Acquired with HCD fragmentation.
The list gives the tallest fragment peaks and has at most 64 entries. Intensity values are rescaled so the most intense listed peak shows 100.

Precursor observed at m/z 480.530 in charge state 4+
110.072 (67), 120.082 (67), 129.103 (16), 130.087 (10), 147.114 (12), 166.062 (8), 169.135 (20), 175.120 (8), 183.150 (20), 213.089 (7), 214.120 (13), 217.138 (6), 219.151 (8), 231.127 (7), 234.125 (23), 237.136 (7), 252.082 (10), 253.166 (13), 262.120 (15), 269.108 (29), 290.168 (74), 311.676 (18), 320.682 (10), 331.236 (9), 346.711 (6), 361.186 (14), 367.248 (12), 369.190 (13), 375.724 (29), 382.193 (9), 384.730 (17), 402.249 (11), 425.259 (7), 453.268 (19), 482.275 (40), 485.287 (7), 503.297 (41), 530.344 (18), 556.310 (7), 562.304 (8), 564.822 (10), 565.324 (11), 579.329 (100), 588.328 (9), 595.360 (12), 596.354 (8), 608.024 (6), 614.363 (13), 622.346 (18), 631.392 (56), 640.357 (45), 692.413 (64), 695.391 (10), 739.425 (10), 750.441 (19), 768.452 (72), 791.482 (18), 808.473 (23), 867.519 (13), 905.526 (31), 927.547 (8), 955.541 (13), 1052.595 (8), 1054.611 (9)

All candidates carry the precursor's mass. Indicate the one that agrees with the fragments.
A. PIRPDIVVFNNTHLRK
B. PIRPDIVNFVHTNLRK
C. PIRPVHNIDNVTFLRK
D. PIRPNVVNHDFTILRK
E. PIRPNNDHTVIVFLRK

The answer is B, PIRPDIVNFVHTNLRK. Matched b and y ions per candidate: 12 for A, 18 for B, 4 for C, 3 for D and 5 for E.

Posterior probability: 0.99
Marked peaks: immonium H (110.072) | immonium F (120.082) | y1-H2O (129.103) | y1-NH3 (130.087) | y1 (147.114) | b3-H2O++ (175.120) | a2 (183.150) | int PD (213.089) | int VN (214.120) | int NF-CO (234.125) | int VH (237.136) | int NF (262.120) | b5++ (290.168) | b6++ (346.711) | b3 (367.248) | int RPD (369.190) | y6-H2O++ (375.724) | y6++ (384.730) | y7-H2O++ (425.259) | b8++ (453.268) | int IRPD (482.275) | int TNLR (485.287) | y4 (530.344) | y9-NH3++ (556.310) | b5-NH3 (562.304) | y9++ (564.822) | y9++ iso1 (565.324) | b5 (579.329) | y15+++ (608.024) | y5 (631.392) | b6 (692.413) | b12++ (695.391) | y6-H2O (750.441) | y6 (768.452) | b7 (791.482) | y7 (867.519) | b8 (905.526) | b9 (1052.595)